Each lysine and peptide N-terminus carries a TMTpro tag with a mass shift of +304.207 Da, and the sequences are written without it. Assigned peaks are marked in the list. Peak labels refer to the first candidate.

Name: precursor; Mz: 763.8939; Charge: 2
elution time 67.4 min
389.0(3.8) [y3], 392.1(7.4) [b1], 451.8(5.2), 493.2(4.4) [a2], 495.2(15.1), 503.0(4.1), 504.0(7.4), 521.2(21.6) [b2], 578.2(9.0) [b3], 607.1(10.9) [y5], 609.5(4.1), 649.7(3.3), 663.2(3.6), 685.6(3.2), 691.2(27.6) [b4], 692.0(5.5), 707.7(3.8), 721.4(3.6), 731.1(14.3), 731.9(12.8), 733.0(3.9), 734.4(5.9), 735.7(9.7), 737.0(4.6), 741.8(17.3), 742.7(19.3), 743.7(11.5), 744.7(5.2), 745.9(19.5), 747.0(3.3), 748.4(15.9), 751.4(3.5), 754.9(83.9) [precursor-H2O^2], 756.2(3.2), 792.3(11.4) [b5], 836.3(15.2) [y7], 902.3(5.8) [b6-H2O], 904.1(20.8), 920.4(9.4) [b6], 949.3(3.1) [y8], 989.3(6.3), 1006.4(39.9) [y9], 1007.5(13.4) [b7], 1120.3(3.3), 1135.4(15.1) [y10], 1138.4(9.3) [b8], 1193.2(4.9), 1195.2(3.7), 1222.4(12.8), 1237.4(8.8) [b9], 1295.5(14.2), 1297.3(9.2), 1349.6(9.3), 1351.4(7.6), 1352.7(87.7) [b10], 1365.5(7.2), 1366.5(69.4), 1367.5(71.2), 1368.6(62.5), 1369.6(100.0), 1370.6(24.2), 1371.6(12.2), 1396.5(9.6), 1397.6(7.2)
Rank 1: SEGLTQSMVDR - confident
Formula: C56[13C]7H108N16[15N]2O23S
Mass error: +0.1 ppm
Bonds covered: 10 of 10
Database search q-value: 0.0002
Protein match: KAT8 regulatory NSL complex subunit 3 (KANSL3, Q9P2N6)

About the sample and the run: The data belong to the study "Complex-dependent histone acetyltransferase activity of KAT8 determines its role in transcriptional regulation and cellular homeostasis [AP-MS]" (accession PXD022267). This sample is of Homo sapiens origin. The study examines how the acetyltransferase KAT8 acts within the NSL and MSL complexes in human cells. For this interactome part, FLAG-tagged NSL complex members (KANSL2, KANSL3, KAT8) were immunoprecipitated from THP-1 cells and compared with parental THP-1 cells, four replicates each, multiplexed with TMTpro. The protease here was trypsin. Precursors were fragmented using CID; instrument: Orbitrap Fusion Lumos. Fragments were measured at unit resolution, so match them within 0.5 m/z.